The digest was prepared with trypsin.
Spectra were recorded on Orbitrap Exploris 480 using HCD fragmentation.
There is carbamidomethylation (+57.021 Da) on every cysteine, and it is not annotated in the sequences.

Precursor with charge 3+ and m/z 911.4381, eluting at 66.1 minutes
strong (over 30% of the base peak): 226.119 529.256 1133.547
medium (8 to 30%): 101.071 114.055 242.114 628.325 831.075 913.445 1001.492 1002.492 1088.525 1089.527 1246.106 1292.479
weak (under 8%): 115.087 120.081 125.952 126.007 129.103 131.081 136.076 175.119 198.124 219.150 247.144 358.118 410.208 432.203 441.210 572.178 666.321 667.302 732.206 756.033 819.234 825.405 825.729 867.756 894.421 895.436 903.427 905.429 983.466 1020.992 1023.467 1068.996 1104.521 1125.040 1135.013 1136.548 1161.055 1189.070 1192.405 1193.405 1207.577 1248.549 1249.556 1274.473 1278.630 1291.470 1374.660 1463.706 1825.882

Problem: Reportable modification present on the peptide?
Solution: Yes, the peptide carries acetylation on the N-terminus.

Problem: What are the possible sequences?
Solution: [+42.0106]-AQPQPQSQPQHGQAALEQVQCFGR (0.99)

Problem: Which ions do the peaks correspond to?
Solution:
175.119 → y1 +R
667.302 → y5
894.421 → y7 +QV
1023.467 → y8 +E
1136.548 → y9 +L
1207.577 → y10 +A
1278.630 → y11 +A
1463.706 → y13 +GQ
1825.882 → y16 +PQH
913.445 → y16²⁺
1020.992 → y18²⁺ +SQ
1133.547 → y20²⁺ +PQ
1246.106 → y22²⁺ +PQ
831.075 → y22³⁺
114.055 → b1 +[+42.0106]-A
242.114 → b2 +Q
1125.040 → y20-NH3²⁺
1189.070 → y21-NH3²⁺
1088.525 → b20-H2O²⁺
905.429 → precursor-H2O³⁺
441.210 → int. QPQS
666.321 → int. PQPQSQ
101.071 → imm. Q
120.081 → imm. F